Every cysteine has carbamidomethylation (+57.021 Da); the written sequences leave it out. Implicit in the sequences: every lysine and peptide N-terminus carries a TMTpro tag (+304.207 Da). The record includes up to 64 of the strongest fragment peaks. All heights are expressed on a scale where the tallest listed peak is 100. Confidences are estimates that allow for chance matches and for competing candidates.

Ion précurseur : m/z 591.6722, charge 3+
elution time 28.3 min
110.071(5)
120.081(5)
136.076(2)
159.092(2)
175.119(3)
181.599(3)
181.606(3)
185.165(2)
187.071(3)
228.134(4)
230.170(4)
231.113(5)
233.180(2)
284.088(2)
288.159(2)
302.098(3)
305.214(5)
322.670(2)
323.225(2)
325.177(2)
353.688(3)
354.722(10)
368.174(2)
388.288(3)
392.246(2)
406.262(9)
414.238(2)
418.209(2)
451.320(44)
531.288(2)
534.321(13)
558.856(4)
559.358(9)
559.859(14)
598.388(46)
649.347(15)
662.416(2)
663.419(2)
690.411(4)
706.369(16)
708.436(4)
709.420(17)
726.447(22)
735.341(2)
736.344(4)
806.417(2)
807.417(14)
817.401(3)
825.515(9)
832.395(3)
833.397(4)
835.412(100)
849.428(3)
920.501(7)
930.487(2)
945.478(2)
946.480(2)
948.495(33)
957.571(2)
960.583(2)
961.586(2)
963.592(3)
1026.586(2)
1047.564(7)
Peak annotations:
451.32  y1 +K
598.39  y2 +F
726.45  y3 +Q
825.52  y4 +V
406.26  b1 +T
534.32  b2 +Q
649.35  b3 +N[Deamidated]
706.37  b4 +G
835.41  b5 +E
948.50  b6 +I
1047.56  b7 +V
708.44  y3-H2O
709.42  y3-NH3
817.40  b5-H2O
930.49  b6-H2O
807.42  a5
920.50  a6
187.07  int(GE)
228.13  int(VQ)
284.09  int(N[Deamidated]GE-H2O)
302.10  int(N[Deamidated]GE)
120.08  imm F
305.21  whole tag
Rank 1: TQN[Deamidated]GEIVQFK (near certain)
Mods: deamidation on N3
Error: -1.0 ppm
Share of listed intensity explained: 74%
Cleavages seen: 9 of 9
Protein: Disco-interacting protein 2 homolog B (Dip2b, Q3UH60)
Protein's organism: Mus musculus
Precursor neutral mass: 1771.995 Da

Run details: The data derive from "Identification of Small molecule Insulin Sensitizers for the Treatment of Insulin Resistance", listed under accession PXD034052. This sample is of Mus musculus origin. Experimental condition: multiplex: pooled TMTpro-16plex channels of mixed experimental conditions. Peptides were produced with trypsin as the protease. Recorded with HCD fragmentation (instrument: Orbitrap Eclipse).